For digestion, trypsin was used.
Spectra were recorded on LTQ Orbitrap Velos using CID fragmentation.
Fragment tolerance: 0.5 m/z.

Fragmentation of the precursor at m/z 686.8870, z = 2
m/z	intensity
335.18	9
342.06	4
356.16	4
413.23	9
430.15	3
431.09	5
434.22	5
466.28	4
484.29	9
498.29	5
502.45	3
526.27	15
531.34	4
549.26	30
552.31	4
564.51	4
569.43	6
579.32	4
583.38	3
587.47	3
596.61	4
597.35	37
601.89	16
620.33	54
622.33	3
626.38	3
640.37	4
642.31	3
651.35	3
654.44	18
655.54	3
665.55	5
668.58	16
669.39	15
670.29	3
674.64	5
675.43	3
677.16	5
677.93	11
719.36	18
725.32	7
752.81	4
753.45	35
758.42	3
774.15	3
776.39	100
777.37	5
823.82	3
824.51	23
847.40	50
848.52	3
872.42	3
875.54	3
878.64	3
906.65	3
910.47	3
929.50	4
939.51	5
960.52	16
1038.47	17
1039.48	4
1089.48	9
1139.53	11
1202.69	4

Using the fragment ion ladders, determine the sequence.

The 2+ precursor ion, m/z 686.8870, has neutral mass 1371.759 Da.

The y ions, taken from the C-terminus, build up from water plus a proton (19.018):
y? 335.18: +316.16 = a gap, left open
y? 434.22: +99.04 = V
y? 549.26: +115.04 = D
y? 620.33: +71.07 = A
y? 719.36: +99.03 = V
y? 776.39: +57.03 = G
y? 847.40: +71.01 = A
y? 960.52: +113.12 = L/I
y? 1089.48: +128.96 = E
y? 1202.69: +113.21 = L/I
End of the y ladder to MH+: 170.08 = a gap (could be A + V, or G + L/I, in either order)

b series read N-terminus first; origin at a proton (1.007):
b? 413.23: +412.22 = a gap, left open
b? 526.27: +113.04 = L/I
b? 597.35: +71.08 = A
b? 654.44: +57.09 = G
b? 753.45: +99.01 = V
b? 824.51: +71.06 = A
b? 939.51: +115.00 = D
b? 1038.47: +98.96 = V
b? 1139.53: +101.06 = T
Between the last b ion and the whole peptide (MH+ - H2O): 215.23 = a gap (could be K/Q + S, or N + T, in either order)

Together the steps give (170.08 Da)LELAGVADVT(215.23 Da), with each open stretch written as its mass. L stands for leucine or isoleucine, which have the same mass.

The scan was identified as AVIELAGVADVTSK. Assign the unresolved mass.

The gap of 170.08 is AV, calculated 170.106.
The gap of 215.23 is SK, calculated 215.127.
Peptide mass: 1371.761 Da (calculated).

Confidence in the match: very strong
Assigned peaks: 335.18 [y3], 413.23 [b4], 434.22 [y4], 498.29 [a5], 526.27 [b5], 531.34 [y5-H2O], 549.26 [y5], 569.43 [a6], 579.32 [b6-H2O], 597.35 [b6], 601.89 [y12++], 620.33 [y6], 626.38 [a7], 651.35 [y13++], 654.44 [b7], 655.54 [b7 M+1], 677.93 [precursor-H2O++], 719.36 [y7], 753.45 [b8], 758.42 [y8-H2O], 776.39 [y8], 777.37 [y8 M+1], 824.51 [b9], 847.40 [y9], 848.52 [y9 M+1], 939.51 [b10], 960.52 [y10], 1038.47 [b11], 1039.48 [b11 M+1], 1089.48 [y11], 1139.53 [b12], 1202.69 [y12]